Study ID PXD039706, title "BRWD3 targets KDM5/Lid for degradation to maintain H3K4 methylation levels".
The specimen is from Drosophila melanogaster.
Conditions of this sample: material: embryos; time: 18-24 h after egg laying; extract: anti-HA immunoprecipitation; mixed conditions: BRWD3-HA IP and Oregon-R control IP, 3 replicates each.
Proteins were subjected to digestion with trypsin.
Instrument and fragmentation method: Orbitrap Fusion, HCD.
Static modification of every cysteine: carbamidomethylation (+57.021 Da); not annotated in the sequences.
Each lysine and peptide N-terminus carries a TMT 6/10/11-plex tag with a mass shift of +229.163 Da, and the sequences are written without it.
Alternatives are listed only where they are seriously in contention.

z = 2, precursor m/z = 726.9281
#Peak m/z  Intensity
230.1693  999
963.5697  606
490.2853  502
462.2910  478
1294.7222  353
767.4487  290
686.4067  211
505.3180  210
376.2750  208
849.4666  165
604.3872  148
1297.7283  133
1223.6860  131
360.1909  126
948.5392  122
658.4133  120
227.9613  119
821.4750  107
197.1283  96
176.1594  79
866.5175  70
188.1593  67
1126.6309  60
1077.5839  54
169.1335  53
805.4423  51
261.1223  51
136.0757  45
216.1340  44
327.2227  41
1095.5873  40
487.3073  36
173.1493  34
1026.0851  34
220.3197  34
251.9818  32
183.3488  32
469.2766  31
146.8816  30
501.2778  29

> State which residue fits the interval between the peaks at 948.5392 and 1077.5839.
The match is glutamate (E): gap 129.0447, residue mass 129.0426.

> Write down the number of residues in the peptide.
Residues: 8.

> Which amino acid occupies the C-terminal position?
It is lysine (K).

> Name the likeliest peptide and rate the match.
PYPVYVEK
Est. probability: 0.90

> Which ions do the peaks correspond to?
immonium Y 136.0757 | internal PV-CO 169.1335 | internal PV 197.1283 | tag ion 230.1693 | internal YP 261.1223 | b1 327.2227 | internal YPV 360.1909 | y1 376.2750 | a2 462.2910 | y2-H2O 487.3073 | b2 490.2853 | y2 505.3180 | y3 604.3872 | a4 658.4133 | b4 686.4067 | y4 767.4487 | a5 821.4750 | b5 849.4666 | y5 866.5175 | b6 948.5392 | y6 963.5697 | b7 1077.5839 | y7 1126.6309